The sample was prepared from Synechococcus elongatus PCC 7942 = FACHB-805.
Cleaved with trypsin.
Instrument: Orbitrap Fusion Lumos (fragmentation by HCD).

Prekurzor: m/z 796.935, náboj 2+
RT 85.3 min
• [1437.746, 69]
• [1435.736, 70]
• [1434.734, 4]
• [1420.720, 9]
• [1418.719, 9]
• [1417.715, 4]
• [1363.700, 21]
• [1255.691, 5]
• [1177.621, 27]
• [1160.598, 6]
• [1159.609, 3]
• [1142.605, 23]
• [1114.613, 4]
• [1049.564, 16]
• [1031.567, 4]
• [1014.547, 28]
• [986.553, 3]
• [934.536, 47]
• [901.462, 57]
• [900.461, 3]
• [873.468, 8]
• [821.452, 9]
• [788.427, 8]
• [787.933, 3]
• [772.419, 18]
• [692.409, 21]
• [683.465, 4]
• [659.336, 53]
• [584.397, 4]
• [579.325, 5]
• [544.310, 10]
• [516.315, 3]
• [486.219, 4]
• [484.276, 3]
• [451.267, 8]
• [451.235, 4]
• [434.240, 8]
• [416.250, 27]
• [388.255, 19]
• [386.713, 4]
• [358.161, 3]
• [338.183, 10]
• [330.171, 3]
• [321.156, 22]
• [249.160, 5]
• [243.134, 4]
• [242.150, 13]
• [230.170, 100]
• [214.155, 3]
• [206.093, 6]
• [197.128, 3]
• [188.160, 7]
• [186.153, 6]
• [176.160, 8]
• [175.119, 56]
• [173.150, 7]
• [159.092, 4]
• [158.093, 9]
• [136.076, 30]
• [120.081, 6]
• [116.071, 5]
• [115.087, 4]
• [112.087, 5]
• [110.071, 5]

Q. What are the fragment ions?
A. imm(R-NH3) (112.087) | imm(Y) (136.076) | y1-NH3 (158.093) | imm(W) (159.092) | y1 (175.119) | internal LQ-CO (214.155) | intact tag (230.170) | internal LQ (242.150) | internal LE (243.134) | y2-NH3 (321.156) | y2 (338.183) | internal DLE (358.161) | a1 (388.255) | b1 (416.250) | y3-NH3 (434.240) | y3 (451.267) | internal LELQ (484.276) | internal QDLE (486.219) | a2 (516.315) | b2 (544.310) | y4 (579.325) | b3 (659.336) | y5 (692.409) | b4 (772.419) | parent-H2O++ (787.933) | parent-NH3++ (788.427) | y6 (821.452) | a5 (873.468) | b5 (901.462) | y7 (934.536) | a6 (986.553) | b6 (1014.547) | y8 (1049.564) | a7 (1114.613) | b7 (1142.605) | y9-H2O (1159.609) | y9-NH3 (1160.598) | y9 (1177.621) | b8 (1255.691)

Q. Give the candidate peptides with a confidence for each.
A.
* (tmt)-WQDLELQLYR: 99%